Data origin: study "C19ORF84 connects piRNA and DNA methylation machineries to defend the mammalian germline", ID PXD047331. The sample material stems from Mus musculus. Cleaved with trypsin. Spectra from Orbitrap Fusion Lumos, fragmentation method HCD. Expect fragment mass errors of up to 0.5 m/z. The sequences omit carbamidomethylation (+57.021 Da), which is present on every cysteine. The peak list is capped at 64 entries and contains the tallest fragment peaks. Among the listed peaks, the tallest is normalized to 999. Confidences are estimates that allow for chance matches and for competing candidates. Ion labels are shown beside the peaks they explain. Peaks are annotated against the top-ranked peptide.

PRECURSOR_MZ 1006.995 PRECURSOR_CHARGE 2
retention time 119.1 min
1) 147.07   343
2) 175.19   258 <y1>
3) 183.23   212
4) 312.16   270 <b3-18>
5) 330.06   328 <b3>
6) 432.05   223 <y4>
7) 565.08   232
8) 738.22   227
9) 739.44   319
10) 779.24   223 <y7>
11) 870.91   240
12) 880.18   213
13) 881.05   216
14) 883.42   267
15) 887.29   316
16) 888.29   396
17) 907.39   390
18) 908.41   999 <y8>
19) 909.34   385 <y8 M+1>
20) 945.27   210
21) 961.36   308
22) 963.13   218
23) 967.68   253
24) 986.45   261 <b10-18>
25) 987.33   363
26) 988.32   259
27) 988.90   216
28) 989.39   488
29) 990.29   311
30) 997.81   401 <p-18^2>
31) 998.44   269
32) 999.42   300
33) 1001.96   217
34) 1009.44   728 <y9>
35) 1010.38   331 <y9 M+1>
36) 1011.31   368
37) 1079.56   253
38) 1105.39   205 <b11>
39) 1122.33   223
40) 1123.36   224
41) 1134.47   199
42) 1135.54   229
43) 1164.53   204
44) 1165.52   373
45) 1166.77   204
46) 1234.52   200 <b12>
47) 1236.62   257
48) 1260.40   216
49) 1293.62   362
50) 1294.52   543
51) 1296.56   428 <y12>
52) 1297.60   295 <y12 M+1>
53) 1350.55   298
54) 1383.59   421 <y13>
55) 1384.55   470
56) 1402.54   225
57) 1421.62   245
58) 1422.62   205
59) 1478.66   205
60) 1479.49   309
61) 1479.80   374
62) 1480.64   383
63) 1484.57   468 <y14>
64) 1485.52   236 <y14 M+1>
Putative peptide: ESLAQTSSSITESLM(+15.99)GISR (0.99)
Molecular formula: C81H141N23O34S
Theoretical neutral mass: 2011.9732 Da
Share of listed intensity explained: 34%
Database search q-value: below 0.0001
Residues the ladder does not order: E1-L3, A4-Q5, S8-I10, S13-M15, G16-S18